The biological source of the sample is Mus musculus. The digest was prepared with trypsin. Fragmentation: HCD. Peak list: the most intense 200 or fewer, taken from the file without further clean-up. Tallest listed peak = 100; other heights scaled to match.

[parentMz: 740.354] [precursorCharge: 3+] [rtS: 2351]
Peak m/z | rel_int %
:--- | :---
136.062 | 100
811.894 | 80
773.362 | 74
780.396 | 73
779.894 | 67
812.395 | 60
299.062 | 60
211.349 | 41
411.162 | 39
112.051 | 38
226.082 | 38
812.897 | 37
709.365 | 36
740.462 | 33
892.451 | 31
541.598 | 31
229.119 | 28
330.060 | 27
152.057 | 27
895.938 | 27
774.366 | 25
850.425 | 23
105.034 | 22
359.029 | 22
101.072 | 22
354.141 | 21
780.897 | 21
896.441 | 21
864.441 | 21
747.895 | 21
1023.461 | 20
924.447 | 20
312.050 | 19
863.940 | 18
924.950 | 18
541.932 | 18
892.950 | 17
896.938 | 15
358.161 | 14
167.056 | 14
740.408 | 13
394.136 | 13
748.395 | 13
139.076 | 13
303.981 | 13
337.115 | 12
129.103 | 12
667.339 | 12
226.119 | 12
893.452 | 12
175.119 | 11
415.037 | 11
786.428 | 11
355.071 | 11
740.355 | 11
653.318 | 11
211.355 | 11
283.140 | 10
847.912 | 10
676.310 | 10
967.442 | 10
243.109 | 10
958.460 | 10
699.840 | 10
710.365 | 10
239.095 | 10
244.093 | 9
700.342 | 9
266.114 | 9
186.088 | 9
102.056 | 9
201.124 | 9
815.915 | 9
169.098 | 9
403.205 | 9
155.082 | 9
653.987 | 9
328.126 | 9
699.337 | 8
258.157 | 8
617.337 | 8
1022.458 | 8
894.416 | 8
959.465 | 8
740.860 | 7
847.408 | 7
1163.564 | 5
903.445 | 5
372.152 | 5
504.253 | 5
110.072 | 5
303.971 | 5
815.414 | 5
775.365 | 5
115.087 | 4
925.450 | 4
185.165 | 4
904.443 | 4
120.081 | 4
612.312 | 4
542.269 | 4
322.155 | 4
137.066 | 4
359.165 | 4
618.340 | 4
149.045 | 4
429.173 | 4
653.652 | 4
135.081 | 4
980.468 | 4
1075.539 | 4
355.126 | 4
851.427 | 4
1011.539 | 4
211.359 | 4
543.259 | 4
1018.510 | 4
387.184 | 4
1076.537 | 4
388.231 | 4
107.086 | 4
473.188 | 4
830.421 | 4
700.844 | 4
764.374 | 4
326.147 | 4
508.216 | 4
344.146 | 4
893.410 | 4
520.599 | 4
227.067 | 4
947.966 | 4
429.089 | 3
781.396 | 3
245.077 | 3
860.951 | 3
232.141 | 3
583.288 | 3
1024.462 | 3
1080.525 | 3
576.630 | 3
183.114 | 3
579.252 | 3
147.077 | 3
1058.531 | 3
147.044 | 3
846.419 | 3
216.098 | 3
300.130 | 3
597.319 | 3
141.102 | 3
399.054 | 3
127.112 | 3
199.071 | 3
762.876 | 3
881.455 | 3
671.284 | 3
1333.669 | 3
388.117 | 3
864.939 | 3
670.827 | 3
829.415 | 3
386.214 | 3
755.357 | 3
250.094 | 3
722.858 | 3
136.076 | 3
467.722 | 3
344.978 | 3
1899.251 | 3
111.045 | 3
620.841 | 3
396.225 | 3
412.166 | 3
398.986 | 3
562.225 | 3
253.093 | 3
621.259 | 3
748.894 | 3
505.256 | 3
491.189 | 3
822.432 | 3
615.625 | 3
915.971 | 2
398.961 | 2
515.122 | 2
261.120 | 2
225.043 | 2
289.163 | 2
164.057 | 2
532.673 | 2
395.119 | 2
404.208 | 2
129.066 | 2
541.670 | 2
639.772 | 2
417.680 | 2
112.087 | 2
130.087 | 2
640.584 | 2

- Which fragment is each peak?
  - 101.072: Imm-Q
- 102.056: a1
- 110.072: Imm-H
- 112.087: Imm-R-17
- 175.119: y1
- 216.098: a2
- 226.082: b2-18
- 226.119: GPA internal
- 227.067: b2-17
- 244.093: b2
- 258.157: y2-64
- 283.140: QGP internal
- 300.130: NQG internal
- 322.155: y2
- 354.141: b3-18
- 355.126: b3-17
- 372.152: b3
- 387.184: y6^2+
- 396.225: PQGL internal
- 411.162: b4-18
- 412.166: b4-18 13C
- 429.173: b4
- 508.216: b5-18
- 543.259: PQGLM[Oxidation] internal
- 562.225: y4-17
- 579.252: y4
- 612.312: y5-64
- 667.339: y12-64^2+
- 670.827: y11^2+
- 676.310: y5
- 699.337: y12^2+
- 699.840: y12^2+ 13C
- 700.342: y12^2+ 13C2
- 700.844: y12^2+ 13C3
- 709.365: y6-64
- 710.365: y6-64 13C
- 755.357: y6-18
- 773.362: y6
- 774.366: y6 13C
- 775.365: y6 13C2
- 779.894: y14-64^2+
- 780.396: y14-64^2+ 13C
- 780.897: y14-64^2+ 13C2
- 781.396: y14-64^2+ 13C3
- 811.894: y14^2+
- 812.395: y14^2+ 13C
- 812.897: y14^2+ 13C2
- 815.414: y15-64^2+
- 815.915: y15-64^2+ 13C
- 846.419: y7-64
- 847.408: y15^2+
- 847.912: y15^2+ 13C
- 863.940: y16-64^2+
- 864.441: y16-64^2+ 13C
- 864.939: y16-64^2+ 13C2
- 892.451: y17-64^2+
- 892.950: y17-64^2+ 13C
- 893.452: y17-64^2+ 13C2
- 895.938: y16^2+
- 896.441: y16^2+ 13C
- 896.938: y16^2+ 13C2
- 903.445: y8-64
- 904.443: y8-64 13C
- 924.447: y17^2+
- 924.950: y17^2+ 13C
- 925.450: y17^2+ 13C2
- 967.442: y8
- 1080.525: y9
- 1163.564: y10-64
- 1333.669: y12-64

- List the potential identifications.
  ENQGPAPQGLM[Oxidation]IGHPPQEM[Oxidation]R
Conf.: 99%
Probable second peptide in the scan: IDEVEEM[Oxidation]LTNNR, charge 2, m/z 739.85; its peaks: b2 229.119, y2 289.163, b3 358.161, y3 403.205, y4 504.253, y5 617.337, y6 764.374, y7 893.410, y8 1022.458